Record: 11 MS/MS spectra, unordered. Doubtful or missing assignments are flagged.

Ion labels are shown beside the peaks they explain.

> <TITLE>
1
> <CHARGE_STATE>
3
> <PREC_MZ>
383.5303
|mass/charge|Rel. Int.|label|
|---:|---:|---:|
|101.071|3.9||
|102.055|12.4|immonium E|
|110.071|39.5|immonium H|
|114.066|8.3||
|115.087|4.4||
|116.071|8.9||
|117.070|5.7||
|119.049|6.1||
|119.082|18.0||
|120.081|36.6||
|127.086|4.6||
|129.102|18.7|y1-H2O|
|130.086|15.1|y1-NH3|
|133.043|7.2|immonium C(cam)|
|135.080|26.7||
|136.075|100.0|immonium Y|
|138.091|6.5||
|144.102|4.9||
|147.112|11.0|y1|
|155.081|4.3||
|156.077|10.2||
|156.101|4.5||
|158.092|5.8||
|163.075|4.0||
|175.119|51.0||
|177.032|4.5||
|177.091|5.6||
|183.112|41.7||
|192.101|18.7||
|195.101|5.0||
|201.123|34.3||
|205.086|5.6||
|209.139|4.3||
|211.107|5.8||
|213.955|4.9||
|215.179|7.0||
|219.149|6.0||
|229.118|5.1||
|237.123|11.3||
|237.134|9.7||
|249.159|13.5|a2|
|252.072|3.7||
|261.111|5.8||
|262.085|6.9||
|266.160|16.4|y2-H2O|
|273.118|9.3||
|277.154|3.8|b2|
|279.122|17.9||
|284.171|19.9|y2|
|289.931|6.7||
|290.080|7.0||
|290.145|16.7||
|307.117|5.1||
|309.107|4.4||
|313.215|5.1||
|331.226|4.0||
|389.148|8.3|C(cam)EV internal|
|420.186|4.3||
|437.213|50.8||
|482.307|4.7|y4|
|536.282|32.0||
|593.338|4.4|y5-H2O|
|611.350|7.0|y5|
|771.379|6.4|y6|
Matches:
#1 LYTC(cam)EVVHK	probable
Calculated mass: 1147.5696 Da; Order not shown by the fragments: L1-Y2

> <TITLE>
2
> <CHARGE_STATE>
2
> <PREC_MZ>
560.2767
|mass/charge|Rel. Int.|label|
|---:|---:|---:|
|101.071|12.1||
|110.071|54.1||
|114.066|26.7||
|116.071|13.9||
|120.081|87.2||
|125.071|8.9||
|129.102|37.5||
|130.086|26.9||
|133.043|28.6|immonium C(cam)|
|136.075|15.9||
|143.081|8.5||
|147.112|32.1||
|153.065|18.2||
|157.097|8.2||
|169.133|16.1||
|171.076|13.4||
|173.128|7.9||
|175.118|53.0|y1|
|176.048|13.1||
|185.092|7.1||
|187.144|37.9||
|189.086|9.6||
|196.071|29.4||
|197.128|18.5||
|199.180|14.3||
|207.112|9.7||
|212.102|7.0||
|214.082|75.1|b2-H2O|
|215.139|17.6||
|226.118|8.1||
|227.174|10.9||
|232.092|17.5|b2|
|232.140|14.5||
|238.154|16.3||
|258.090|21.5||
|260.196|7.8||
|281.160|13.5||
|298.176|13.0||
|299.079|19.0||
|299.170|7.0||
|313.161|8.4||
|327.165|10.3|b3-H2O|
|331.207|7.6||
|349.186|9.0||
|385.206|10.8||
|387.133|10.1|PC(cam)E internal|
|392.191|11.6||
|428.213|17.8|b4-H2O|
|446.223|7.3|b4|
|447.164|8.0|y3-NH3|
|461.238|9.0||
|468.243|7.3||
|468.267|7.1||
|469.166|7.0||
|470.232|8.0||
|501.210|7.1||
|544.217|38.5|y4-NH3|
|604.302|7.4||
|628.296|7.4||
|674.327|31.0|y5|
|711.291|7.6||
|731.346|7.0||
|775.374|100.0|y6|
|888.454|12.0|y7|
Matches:
#1 (carb)-STITIPC(cam)ER	probable
Calculated mass: 1118.5390 Da; Order not shown by the fragments: S1-T2, I5-E8

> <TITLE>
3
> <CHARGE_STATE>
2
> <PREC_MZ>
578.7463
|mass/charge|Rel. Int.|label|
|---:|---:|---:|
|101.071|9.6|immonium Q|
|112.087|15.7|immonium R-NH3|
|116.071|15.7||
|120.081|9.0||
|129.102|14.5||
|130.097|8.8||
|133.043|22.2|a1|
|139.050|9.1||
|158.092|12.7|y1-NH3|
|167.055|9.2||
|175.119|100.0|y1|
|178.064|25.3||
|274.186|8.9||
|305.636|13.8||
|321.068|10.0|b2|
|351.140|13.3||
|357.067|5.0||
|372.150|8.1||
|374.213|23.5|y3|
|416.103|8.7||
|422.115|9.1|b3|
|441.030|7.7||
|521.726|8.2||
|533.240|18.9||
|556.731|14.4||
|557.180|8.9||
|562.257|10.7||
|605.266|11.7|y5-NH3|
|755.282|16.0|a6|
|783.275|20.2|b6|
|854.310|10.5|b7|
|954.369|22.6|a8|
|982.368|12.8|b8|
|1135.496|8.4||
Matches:
#1 C(cam)C(cam)TLPEAQR with a sodium ion in place of a proton (+21.982 Da) (unlocalised)	probable

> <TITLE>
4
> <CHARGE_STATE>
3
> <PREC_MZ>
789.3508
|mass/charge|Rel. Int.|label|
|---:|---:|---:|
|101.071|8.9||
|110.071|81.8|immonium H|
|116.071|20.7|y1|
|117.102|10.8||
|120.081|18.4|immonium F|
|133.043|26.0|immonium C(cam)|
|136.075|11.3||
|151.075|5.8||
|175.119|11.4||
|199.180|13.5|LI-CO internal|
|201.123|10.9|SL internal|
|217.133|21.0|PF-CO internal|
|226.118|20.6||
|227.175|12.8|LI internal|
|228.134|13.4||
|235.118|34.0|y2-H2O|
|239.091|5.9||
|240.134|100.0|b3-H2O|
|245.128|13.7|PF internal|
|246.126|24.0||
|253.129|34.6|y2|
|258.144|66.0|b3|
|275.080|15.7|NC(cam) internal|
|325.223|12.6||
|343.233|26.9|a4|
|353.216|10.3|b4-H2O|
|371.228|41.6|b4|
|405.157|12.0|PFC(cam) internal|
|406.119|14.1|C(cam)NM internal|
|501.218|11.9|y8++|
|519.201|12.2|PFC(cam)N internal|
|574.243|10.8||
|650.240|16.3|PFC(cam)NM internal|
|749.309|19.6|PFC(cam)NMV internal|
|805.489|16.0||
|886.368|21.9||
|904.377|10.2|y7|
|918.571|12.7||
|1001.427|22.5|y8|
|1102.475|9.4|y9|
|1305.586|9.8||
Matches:
#1 GSLIISTNC(cam)C(cam)SATPFC(cam)NMVHP	probable
Calculated mass: 2365.0323 Da; Order not shown by the fragments: G1-L3, I5-A12, F15-V19

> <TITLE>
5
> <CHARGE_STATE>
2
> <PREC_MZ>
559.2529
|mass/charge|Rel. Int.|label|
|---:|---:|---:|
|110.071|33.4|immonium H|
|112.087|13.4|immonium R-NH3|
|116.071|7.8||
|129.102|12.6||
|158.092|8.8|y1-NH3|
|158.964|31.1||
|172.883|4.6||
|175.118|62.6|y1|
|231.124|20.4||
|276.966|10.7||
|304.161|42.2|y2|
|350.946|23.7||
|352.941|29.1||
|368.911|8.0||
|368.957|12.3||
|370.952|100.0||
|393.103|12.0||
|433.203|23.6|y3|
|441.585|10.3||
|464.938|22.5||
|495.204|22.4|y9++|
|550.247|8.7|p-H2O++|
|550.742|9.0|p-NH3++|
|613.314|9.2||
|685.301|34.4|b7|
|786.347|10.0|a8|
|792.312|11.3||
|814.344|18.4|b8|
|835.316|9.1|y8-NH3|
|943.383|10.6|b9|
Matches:
#1 KHGGPADEER and a sodium ion in place of a proton (+21.982 Da), position not fixed by the fragments	possible

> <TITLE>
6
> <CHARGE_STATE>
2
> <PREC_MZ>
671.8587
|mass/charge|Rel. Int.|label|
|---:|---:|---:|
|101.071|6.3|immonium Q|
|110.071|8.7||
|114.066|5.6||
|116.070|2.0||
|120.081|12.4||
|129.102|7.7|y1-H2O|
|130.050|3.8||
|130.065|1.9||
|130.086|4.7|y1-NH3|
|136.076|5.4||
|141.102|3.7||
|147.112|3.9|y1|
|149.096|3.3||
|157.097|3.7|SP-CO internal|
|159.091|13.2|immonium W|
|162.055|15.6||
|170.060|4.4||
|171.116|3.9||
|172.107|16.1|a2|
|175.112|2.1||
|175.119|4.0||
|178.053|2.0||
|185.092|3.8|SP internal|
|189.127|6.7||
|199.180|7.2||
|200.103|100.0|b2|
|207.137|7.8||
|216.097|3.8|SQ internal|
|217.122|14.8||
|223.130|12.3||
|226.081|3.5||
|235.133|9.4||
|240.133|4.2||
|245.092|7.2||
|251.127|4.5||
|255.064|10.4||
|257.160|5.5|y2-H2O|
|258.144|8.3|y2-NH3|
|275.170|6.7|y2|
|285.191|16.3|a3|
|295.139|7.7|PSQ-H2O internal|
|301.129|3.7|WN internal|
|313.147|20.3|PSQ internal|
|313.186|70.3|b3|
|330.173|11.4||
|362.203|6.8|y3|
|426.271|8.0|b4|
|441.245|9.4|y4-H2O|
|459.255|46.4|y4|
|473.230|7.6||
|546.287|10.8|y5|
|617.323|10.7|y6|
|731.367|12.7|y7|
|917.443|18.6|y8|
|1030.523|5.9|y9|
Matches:
#1 (carb)-GVLIWNASPSQK	probable
Calculated mass: 1341.7041 Da; Order not shown by the fragments: G1-V2

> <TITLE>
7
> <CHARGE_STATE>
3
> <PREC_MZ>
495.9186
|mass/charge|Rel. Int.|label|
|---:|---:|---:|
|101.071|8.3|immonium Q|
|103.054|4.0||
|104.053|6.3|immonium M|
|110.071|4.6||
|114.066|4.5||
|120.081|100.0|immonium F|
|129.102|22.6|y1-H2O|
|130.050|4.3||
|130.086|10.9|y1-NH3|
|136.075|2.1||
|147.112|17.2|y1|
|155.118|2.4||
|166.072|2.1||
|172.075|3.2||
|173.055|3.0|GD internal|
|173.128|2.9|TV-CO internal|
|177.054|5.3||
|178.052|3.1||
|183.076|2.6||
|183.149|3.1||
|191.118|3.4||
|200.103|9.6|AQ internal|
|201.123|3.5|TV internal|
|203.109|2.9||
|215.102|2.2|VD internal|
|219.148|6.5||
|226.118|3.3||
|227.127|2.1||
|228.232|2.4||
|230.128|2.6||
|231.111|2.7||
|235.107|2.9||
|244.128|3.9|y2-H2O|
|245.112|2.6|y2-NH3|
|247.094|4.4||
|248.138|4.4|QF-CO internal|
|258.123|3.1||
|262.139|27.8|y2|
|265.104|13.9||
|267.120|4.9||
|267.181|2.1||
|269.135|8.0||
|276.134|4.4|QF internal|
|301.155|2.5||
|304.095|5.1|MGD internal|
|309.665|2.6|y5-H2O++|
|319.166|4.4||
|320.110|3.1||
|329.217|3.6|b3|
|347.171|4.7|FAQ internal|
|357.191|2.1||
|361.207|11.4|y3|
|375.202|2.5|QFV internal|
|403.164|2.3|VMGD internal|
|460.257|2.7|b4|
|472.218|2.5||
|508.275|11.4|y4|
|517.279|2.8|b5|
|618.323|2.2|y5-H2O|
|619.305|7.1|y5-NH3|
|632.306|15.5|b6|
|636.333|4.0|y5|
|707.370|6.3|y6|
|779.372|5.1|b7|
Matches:
#1 KTVMGDFAQFVDK	confident
Calculated mass: 1484.7334 Da; Order not shown by the fragments: K1-V3

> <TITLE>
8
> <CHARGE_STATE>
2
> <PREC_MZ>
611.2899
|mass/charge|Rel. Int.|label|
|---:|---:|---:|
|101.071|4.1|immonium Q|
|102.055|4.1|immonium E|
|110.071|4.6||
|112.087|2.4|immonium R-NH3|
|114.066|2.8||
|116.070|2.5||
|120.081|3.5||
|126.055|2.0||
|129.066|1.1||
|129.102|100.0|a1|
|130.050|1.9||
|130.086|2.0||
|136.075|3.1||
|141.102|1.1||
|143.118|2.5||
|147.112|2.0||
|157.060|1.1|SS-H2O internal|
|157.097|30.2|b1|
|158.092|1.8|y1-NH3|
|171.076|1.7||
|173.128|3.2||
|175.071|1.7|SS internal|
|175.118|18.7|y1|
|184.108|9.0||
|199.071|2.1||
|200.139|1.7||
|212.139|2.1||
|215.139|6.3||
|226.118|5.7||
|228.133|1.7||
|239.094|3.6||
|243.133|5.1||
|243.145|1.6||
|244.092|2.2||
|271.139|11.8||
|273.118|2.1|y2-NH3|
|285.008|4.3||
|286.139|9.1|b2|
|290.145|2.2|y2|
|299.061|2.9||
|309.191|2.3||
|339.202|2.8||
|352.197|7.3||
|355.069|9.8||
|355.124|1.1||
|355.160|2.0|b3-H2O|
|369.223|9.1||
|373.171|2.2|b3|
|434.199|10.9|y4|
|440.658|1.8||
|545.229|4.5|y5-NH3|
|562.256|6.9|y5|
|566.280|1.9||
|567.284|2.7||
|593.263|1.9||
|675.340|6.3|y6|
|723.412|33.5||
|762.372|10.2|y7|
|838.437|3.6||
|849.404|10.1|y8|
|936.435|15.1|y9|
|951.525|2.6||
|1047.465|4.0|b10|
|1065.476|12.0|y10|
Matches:
#1 (carb)-IESSSLQGSDR	probable
Calculated mass: 1220.5633 Da; Order not shown by the fragments: G8-S9

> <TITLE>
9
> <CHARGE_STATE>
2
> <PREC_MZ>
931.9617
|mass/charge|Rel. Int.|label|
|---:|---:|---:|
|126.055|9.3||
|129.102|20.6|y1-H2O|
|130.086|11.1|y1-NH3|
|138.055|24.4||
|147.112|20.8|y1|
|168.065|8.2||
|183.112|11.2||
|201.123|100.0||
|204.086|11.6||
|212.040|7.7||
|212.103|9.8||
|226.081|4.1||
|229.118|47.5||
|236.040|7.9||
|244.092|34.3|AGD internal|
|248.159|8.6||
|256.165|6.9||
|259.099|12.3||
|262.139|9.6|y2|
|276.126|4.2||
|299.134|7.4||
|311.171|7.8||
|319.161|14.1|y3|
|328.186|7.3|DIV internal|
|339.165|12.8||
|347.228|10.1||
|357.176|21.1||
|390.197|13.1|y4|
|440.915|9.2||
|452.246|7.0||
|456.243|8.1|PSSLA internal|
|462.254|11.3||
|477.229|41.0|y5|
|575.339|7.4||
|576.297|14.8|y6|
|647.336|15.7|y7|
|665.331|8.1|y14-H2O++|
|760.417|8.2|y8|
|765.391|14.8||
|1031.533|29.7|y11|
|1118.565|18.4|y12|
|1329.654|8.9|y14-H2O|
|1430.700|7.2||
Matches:
#1 GDIVMTQSPSSLAVSAGDK	confident
Calculated mass: 1861.9091 Da; Order not shown by the fragments: G1-Q7, P9-S11

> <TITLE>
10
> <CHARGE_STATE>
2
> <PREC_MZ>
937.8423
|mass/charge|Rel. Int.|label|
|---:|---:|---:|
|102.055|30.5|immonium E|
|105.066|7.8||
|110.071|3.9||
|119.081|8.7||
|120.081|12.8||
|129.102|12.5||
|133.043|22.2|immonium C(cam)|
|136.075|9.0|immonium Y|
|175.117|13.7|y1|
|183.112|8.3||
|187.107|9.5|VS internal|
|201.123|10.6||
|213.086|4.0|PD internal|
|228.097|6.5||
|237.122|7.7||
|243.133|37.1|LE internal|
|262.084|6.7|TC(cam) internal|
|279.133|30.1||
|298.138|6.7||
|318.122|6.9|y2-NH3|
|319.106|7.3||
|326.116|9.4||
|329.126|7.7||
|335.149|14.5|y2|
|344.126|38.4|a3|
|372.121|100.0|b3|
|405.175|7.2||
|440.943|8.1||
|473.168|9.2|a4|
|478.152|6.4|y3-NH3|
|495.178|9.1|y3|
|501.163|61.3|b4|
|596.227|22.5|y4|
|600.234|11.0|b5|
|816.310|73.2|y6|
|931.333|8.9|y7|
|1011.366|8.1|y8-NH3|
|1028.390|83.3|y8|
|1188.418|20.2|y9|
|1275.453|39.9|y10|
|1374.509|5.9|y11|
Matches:
#1 C(pyrocam)DLEVSC(cam)PDGYTC(cam)C(cam)R	likely

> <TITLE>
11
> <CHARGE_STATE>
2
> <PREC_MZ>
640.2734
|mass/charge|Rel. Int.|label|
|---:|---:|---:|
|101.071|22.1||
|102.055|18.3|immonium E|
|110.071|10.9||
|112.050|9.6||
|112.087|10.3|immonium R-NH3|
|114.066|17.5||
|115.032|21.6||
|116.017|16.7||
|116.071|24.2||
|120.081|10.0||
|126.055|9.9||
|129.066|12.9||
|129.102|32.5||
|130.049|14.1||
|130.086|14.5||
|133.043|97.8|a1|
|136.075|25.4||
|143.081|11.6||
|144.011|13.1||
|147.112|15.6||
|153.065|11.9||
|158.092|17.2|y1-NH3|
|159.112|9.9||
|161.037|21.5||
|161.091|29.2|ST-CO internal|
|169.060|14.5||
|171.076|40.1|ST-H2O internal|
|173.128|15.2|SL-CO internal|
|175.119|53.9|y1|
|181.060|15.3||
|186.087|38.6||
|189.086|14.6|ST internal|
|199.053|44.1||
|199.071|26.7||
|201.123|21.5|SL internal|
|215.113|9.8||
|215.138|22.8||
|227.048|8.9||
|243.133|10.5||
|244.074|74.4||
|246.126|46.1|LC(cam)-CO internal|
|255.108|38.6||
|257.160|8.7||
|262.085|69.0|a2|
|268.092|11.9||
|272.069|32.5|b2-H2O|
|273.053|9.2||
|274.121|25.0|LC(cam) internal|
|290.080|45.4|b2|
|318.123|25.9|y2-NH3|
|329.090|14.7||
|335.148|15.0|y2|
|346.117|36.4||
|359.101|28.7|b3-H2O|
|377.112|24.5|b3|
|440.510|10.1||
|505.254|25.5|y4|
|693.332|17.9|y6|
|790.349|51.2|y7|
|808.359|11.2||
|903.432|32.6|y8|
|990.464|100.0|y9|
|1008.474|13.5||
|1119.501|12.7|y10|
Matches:
#1 C(cam)ESLD(-h2o)STGLC(cam)R	probable
Calculated mass: 1278.5333 Da; Order not shown by the fragments: S6-T7, G8-L9

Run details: The sample originates from Rattus norvegicus. Enzyme: trypsin.